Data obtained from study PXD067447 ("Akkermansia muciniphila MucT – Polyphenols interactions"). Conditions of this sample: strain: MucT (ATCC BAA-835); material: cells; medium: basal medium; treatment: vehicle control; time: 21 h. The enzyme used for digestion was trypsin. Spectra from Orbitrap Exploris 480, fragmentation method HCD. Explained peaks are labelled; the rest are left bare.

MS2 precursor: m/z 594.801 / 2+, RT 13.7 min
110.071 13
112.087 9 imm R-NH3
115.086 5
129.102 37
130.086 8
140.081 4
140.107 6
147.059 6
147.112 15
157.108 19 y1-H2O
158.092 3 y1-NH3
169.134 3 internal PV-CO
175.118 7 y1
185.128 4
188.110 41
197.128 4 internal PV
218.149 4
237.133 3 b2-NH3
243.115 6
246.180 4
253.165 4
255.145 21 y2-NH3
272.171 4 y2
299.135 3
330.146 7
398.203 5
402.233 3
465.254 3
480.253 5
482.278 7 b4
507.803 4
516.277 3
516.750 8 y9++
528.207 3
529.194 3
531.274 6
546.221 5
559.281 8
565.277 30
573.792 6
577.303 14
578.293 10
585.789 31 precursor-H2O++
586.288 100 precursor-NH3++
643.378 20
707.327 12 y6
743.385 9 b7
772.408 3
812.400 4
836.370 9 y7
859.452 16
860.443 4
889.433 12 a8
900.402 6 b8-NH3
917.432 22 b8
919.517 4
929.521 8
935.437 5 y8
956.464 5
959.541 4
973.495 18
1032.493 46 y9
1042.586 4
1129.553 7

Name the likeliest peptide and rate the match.
RPVEGFGC[+71.0371]PR, highly likely

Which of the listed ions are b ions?
b4, b7 and b8.